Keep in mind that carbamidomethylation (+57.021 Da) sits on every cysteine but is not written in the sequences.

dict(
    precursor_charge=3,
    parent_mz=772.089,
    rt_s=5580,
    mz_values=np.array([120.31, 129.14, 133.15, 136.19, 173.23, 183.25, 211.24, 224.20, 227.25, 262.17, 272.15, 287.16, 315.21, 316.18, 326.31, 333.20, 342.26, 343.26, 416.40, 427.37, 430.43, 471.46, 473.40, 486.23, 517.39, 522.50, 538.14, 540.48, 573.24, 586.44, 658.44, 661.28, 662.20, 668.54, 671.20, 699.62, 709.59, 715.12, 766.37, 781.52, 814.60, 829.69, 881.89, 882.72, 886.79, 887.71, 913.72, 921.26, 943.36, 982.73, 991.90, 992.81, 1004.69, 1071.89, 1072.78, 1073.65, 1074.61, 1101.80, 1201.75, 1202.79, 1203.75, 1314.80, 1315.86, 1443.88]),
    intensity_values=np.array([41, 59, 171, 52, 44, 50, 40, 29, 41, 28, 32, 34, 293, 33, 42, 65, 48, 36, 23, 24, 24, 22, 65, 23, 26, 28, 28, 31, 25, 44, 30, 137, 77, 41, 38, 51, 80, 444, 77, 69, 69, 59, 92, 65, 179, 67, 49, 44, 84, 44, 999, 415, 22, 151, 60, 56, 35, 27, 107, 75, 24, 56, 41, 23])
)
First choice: ATCPIDTLKLGACVDLLGGLVK, almost certain, 99%
PTMs: only the fixed ones
Elemental formula: C101H176N26O31S2
Intensity explained: 54%
Bonds covered: 13 of 21
Precursor neutral mass: 2313.245 Da
Order not fixed by the main ion series: A1-T2, T7-K9, G11-C13, G19-K22
Assignments:
ion	m/z
y1-H2O	129.14
b2	173.23
b3-H2O	315.21
b3	333.20
y4	416.40
y5	473.40
y6	586.44
b6	658.44
y7	699.62
y20^3	715.12
y8	814.60
y17^2	886.79
y9	913.72
y18^2	943.36
y19^2	991.90
y20^2	1071.89
y12	1201.75
y12 isotope	1202.79
y13	1314.80
y13 isotope	1315.86

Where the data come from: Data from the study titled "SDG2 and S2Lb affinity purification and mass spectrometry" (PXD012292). Species of origin: Arabidopsis thaliana. Sample conditions: material: seedlings; time: 10 days old. Digestion: trypsin. Run on Orbitrap Fusion. Fragment tolerance: 0.5 m/z.